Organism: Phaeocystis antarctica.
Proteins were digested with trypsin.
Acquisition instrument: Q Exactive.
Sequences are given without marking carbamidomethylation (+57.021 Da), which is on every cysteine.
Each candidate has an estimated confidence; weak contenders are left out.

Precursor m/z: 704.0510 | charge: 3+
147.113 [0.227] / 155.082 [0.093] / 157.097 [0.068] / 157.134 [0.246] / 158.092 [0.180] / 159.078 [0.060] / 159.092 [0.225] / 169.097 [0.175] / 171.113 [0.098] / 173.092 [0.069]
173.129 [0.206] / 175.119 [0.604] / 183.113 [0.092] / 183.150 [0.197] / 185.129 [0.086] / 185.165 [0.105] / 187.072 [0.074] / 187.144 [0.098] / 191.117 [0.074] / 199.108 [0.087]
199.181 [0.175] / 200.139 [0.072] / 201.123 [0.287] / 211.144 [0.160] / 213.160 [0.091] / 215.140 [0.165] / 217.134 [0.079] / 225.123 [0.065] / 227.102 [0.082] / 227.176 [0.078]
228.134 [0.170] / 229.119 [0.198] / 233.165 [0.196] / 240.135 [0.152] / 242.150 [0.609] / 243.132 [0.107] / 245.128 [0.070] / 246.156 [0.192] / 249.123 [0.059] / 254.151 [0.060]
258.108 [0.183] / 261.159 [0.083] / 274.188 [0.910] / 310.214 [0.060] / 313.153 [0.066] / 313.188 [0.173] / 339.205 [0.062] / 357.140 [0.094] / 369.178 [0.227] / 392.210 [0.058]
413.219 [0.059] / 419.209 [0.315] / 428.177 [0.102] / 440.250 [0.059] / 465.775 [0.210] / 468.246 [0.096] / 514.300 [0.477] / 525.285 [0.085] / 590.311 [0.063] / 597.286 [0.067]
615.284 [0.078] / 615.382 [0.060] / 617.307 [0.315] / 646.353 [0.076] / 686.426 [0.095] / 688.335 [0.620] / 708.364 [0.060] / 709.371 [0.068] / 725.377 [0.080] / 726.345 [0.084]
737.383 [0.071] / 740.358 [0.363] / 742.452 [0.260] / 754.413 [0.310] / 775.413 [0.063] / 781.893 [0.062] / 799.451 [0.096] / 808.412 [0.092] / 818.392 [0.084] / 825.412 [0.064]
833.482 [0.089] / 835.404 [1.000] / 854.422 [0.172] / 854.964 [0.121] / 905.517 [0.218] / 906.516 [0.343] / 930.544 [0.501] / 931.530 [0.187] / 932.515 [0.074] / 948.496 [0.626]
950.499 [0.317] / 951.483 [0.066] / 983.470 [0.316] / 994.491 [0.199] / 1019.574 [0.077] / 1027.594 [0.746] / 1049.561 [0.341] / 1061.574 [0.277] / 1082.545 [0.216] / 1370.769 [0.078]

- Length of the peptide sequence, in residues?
  Residue count: 20.

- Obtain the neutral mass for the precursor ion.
  In daltons, 2109.131, from (m/z − 1.00728) × 3.

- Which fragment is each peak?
  y1 +R = 175.119 | y2 +A = 246.156 | y5 +NQE = 617.307 | y6 +A = 688.335 | y7 +F = 835.404 | y8 +L = 948.496 | y9 +L = 1061.574 | y12 +PLV = 1370.769 | b2 +LQ = 242.150 | b3 +A = 313.188 | b8 = 740.358 | b10 +PL = 950.499 | b11 +V = 1049.561 | y1-NH3 = 158.092 | y7-NH3 = 818.392 | b2-NH3 = 225.123 | int(PLV) = 310.214 | int(APSG) = 313.153 | int(PSGD) = 357.140 | int(PSGDA) = 428.177

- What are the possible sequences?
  {"LQAPSGDAPLVLLFANQEAR": "very high, 99%"}

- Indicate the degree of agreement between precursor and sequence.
  Calculated m/z 704.0479 implies an error of +4.4 ppm.

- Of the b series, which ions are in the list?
  b2, b3, b8, b10 and b11.